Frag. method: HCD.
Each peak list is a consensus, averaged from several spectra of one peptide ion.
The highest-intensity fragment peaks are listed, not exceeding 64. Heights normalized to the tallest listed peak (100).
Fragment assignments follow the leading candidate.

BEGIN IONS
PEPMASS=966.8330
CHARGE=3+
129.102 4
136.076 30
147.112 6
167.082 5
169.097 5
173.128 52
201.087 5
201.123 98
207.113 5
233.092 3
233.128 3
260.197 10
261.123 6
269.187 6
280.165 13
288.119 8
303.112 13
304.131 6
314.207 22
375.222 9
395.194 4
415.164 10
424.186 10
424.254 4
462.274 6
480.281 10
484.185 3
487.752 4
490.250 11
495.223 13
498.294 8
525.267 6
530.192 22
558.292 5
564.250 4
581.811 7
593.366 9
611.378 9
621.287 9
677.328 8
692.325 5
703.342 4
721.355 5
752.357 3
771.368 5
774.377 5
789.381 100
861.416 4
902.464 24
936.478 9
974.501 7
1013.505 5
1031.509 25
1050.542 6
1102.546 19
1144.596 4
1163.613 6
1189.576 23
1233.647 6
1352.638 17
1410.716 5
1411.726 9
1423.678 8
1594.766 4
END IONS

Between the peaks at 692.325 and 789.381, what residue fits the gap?
A gap of 97.056 fits proline (P), residue mass 97.053.

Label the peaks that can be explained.
147.112 y1 +K; 260.197 y2 +L; 375.222 y3 +D; 490.250 y4 +D; 621.287 y5 +M; 692.325 y6 +A; 789.381 y7 +P; 395.194 y7++; 902.464 y8 +L; 1031.509 y9 +E; 1102.546 y10 +A; 1189.576 y11 +S; 1352.638 y12 +Y; 1423.678 y13 +A; 201.123 b2 +TV; 314.207 b3 +I; 498.294 b5 +PS; 611.378 b6 +L; 129.102 y1-H2O; 771.368 y7-H2O; 1013.505 y9-H2O; 703.342 y13-H2O++; 480.281 b5-H2O; 593.366 b6-H2O; 173.128 a2; 169.097 PA internal; 201.087 AE internal; 233.128 PY-CO internal; 261.123 PY internal; 288.119 SAE internal; 415.164 PAMD internal; 424.186 PYY internal; 495.223 PYYA internal; 530.192 PAMDD internal; 558.292 PSLPY internal; 721.355 PSLPYY internal; 136.076 Y immonium

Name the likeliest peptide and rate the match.
TVIPSLPYYASLGLAYSAELPAMDDLK 99%

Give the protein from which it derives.
Universal stress protein F (uspF, P37903), residues 39 to 65.

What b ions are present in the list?
b2, b3, b5 and b6.